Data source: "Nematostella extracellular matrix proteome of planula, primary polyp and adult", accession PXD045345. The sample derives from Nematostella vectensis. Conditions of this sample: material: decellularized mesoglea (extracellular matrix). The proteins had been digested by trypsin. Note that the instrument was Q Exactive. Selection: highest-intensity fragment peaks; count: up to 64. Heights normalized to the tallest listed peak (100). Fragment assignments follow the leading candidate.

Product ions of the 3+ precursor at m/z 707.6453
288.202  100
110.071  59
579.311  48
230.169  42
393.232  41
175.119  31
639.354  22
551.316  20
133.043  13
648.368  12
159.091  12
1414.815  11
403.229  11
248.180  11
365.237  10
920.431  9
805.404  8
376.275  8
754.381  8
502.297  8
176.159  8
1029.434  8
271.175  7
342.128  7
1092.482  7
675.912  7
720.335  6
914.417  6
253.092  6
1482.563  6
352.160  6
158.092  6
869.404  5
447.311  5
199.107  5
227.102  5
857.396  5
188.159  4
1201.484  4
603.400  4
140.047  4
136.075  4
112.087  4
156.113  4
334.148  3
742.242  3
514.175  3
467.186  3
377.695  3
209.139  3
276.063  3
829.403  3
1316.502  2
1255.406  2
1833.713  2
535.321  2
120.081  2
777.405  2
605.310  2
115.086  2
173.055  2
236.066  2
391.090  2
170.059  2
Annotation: {"y2": 288.202, "immonium H": 110.071, "b2": 579.311, "intact tag": 230.169, "b1": 393.232, "y1": 175.119, "y5": 639.354, "a2": 551.316, "immonium C(cam)": 133.043, "a3": 648.368, "immonium W": 159.091, "y3": 403.229, "a1": 365.237, "b5": 920.431, "b4": 805.404, "y6": 754.381, "y4": 502.297, "y8": 1029.434, "y2-NH3": 271.175, "internal-PED": 342.128, "b7": 1092.482, "internal-DH": 253.092, "b10": 1482.563, "internal-DHV": 352.160, "y1-NH3": 158.092, "y7": 869.404, "internal-PE-CO": 199.107, "internal-PE": 227.102, "y10": 1201.484, "immonium Y": 136.075, "immonium R-NH3": 112.087, "internal-PEDGD": 514.175, "internal-DDHV": 467.186, "y6++": 377.695, "internal-DC[Carbamidomethyl]": 276.063, "y11": 1316.502, "b13": 1833.713, "a4": 777.405, "internal-DG": 173.055, "internal-DC[Carbamidomethyl]D": 391.090}
Peptide: [TMT6plex]-YWPEDGDC[Carbamidomethyl]DDHVDLR
Probability correct: 0.99
Elemental formula: C88[13C]4H130N23[15N]O32S
Calculated monoisotopic mass: 2119.9108 Da
Error: +1.5 ppm
Bonds covered: 12 of 14
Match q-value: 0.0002
From protein: Tyrosine-protein phosphatase non-receptor type 9 (NEMVEDRAFT_v1g162155, A7RS70)
Residues: 439-453
Protein's organism: Nematostella vectensis